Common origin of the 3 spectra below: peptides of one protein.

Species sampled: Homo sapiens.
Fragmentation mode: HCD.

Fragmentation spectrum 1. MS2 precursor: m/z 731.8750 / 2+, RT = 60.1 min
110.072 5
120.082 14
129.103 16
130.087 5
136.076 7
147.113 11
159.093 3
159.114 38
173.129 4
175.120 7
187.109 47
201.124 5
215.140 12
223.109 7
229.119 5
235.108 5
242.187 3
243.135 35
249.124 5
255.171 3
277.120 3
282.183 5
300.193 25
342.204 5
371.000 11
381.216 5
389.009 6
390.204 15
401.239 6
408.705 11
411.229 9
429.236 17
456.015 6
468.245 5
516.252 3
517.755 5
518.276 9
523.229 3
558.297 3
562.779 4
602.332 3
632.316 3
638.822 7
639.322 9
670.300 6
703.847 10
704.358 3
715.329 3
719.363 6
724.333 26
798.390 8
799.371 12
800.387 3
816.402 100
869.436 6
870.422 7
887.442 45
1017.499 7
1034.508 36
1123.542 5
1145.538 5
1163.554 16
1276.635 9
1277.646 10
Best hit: SVLEFAPSNHSFK
Confidence: confident
Fragment assignments:
110.072 5 imm H
120.082 14 imm F
129.103 16 y1-H2O
130.087 5 y1-NH3
136.076 7 ?
147.113 11 y1
159.093 3 ?
159.114 38 a2
173.129 4 ?
175.120 7 ?
187.109 47 b2
201.124 5 ?
215.140 12 int. LE-CO
223.109 7 ?
229.119 5 ?
235.108 5 int. SF
242.187 3 ?
243.135 35 int. LE
249.124 5 int. EF-CO
255.171 3 ?
277.120 3 int. EF
282.183 5 b3-H2O
300.193 25 b3
342.204 5 int. VLE
371.000 11 ?
381.216 5 y3
389.009 6 ?
390.204 15 int. LEF
401.239 6 a4
408.705 11 y7 2+
411.229 9 b4-H2O
429.236 17 b4
456.015 6 ?
468.245 5 ?
516.252 3 ?
517.755 5 y9 2+
518.276 9 y4
523.229 3 int. PSNHS
558.297 3 b5-H2O
562.779 4 ?
602.332 3 ?
632.316 3 y5
638.822 7 y11 2+
639.322 9 y11 2+ isotope
670.300 6 int. PSNHSF
703.847 10 ?
704.358 3 ?
715.329 3 ?
719.363 6 ?
724.333 26 ?
798.390 8 y7-H2O
799.371 12 y7-NH3
800.387 3 ?
816.402 100 y7
869.436 6 y8-H2O
870.422 7 y8-NH3
887.442 45 y8
1017.499 7 ?
1034.508 36 y9
1123.542 5 ?
1145.538 5 y10-H2O
1163.554 16 y10
1276.635 9 y11
1277.646 10 y11 isotope

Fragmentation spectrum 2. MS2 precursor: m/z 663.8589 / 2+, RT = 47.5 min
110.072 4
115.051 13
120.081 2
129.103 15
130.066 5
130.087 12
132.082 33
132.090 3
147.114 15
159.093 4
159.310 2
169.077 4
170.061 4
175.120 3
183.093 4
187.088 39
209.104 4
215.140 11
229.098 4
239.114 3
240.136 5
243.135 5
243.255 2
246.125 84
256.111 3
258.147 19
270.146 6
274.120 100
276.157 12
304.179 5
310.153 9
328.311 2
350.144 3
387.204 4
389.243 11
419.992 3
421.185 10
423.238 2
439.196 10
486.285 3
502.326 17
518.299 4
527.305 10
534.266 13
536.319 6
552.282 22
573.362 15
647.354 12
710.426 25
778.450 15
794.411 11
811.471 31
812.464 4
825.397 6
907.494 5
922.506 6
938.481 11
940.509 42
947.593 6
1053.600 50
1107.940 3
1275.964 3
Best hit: SWLETHALLEK
Confidence: confident
Fragment assignments:
110.072 4 imm H
115.051 13 ?
120.081 2 ?
129.103 15 y1-H2O
130.066 5 ?
130.087 12 y1-NH3
132.082 33 ?
132.090 3 ?
147.114 15 y1
159.093 4 imm W
159.310 2 ?
169.077 4 ?
170.061 4 ?
175.120 3 ?
183.093 4 ?
187.088 39 ?
209.104 4 int. HA
215.140 11 int. LE-CO
229.098 4 ?
239.114 3 int. TH
240.136 5 ?
243.135 5 int. LE
243.255 2 ?
246.125 84 a2
256.111 3 b2-H2O
258.147 19 y2-H2O
270.146 6 ?
274.120 100 b2
276.157 12 y2
304.179 5 ?
310.153 9 int. THA
328.311 2 ?
350.144 3 ?
387.204 4 b3
389.243 11 y3
419.992 3 ?
421.185 10 ?
423.238 2 int. THAL
439.196 10 int. ETHA
486.285 3 ?
502.326 17 y4
518.299 4 y9-H2O 2+
527.305 10 y9 2+
534.266 13 ?
536.319 6 ?
552.282 22 ?
573.362 15 y5
647.354 12 ?
710.426 25 y6
778.450 15 ?
794.411 11 ?
811.471 31 y7
812.464 4 ?
825.397 6 b7
907.494 5 ?
922.506 6 y8-H2O
938.481 11 b8
940.509 42 y8
947.593 6 ?
1053.600 50 y9
1107.940 3 ?
1275.964 3 ?

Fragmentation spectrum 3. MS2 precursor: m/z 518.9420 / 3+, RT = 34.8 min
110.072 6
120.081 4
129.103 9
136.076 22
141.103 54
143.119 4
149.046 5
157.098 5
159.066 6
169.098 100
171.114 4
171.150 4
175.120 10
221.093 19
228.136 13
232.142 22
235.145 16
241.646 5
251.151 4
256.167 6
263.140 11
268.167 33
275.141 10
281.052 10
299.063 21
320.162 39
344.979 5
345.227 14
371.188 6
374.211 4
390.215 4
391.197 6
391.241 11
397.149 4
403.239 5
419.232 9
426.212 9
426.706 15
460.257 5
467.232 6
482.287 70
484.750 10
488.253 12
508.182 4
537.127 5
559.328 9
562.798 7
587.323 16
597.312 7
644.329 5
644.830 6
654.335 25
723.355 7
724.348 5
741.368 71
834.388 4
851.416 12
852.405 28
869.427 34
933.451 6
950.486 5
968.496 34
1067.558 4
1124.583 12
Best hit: PAVYGVVQSGDHIGR
Confidence: confident
Fragment assignments:
110.072 6 imm H
120.081 4 ?
129.103 9 int. GV-CO
136.076 22 imm Y
141.103 54 a2
143.119 4 int. AV-CO
149.046 5 ?
157.098 5 int. GV
159.066 6 ?
169.098 100 b2
171.114 4 int. AV
171.150 4 ?
175.120 10 y1
221.093 19 int. YG
228.136 13 int. VQ
232.142 22 y2
235.145 16 int. VY-CO
241.646 5 y4 2+
251.151 4 int. HI
256.167 6 int. GVV
263.140 11 int. VY
268.167 33 b3
275.141 10 ?
281.052 10 ?
299.063 21 ?
320.162 39 int. VYG
344.979 5 ?
345.227 14 y3
371.188 6 y7 2+
374.211 4 ?
390.215 4 ?
391.197 6 int. AVYG
391.241 11 ?
397.149 4 int. SGDH
403.239 5 ?
419.232 9 int. VYGV
426.212 9 y8-H2O 2+
426.706 15 y8-NH3 2+
460.257 5 a5
467.232 6 ?
482.287 70 y4
484.750 10 y9 2+
488.253 12 b5
508.182 4 ?
537.127 5 ?
559.328 9 a6
562.798 7 y11 2+
587.323 16 b6
597.312 7 y5
644.329 5 y12 2+
644.830 6 y12 2+ isotope
654.335 25 y6
723.355 7 y7-H2O
724.348 5 y7-NH3
741.368 71 y7
834.388 4 ?
851.416 12 y8-H2O
852.405 28 y8-NH3
869.427 34 y8
933.451 6 ?
950.486 5 y9-H2O
968.496 34 y9
1067.558 4 y10
1124.583 12 y11

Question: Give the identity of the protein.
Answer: (E3-independent) E2 ubiquitin-conjugating enzyme (UBE2O, Q9C0C9).

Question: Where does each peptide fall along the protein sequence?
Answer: PAVYGVVQSGDHIGR (601-615), SVLEFAPSNHSFK (930-942), SWLETHALLEK (1144-1154).

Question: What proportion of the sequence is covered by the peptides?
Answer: They cover 39 of 1292 residues (3%).